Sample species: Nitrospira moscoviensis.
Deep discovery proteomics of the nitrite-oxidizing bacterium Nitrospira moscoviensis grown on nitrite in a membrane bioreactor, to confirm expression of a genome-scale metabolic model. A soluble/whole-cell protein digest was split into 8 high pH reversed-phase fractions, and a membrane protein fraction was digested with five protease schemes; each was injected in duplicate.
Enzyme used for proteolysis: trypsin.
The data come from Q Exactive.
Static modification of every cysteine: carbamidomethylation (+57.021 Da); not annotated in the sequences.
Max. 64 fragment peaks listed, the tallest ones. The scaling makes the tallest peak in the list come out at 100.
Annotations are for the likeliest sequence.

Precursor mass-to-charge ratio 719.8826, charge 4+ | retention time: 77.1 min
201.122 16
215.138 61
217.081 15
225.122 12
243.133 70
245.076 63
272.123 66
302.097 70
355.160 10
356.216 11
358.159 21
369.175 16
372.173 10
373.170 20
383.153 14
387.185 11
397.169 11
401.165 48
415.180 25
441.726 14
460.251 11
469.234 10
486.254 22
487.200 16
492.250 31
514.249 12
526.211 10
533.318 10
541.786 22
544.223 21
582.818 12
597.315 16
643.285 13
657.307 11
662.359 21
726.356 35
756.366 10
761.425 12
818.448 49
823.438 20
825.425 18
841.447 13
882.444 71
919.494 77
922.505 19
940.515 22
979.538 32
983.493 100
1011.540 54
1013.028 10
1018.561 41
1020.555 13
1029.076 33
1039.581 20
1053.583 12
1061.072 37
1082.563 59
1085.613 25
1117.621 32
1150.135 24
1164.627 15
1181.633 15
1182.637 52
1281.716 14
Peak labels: 983.493 = y(8), 919.494 = y(8)-CH4SO, 882.444 = y(7), 302.097 = internal-GDE, 272.123 = b(3), 1082.563 = y(9), 1011.540 = y(18)(2+), 818.448 = y(7)-CH4SO, 401.165 = b(4), 1018.561 = y(9)-CH4SO, 1061.072 = y(19)(2+), 726.356 = y(5), 1029.076 = y(19)-CH4SO(2+), 979.538 = y(18)-CH4SO(2+), 1117.621 = y(20)(2+), 492.250 = y(8)(2+), 1085.613 = y(20)-CH4SO(2+), 415.180 = internal-GDEI, 541.786 = y(9)(2+), 486.254 = a(5), 358.159 = internal-DEI, 662.359 = y(5)-CH4SO, 373.170 = a(4), 825.425 = y(6), 487.200 = internal-DEIE, 597.315 = y(4), 1164.627 = b(11)-NH3, 1181.633 = b(11), 383.153 = b(4)-H2O, 441.726 = y(7)(2+), 643.285 = b(6), 514.249 = b(5), 761.425 = y(6)-CH4SO, 582.818 = b(11)-NH3(2+), 387.185 = internal-TGVE, 356.216 = internal-IEI, 460.251 = y(8)-CH4SO(2+), 756.366 = b(7), 372.173 = internal-EIE, 533.318 = y(4)-CH4SO
First choice: VGDEIEIVGLRPTQSTVVTGVEM(ox)FRK (0.99)
PTMs: oxidation on M23 | Formula: C125H210N34O41S | Calculated mass: 2875.5113 Da | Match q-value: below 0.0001 | Observed mass: 2875.501 Da | Order not shown by the fragments: V1-D3, G9-R11, P12-V17, M23-K26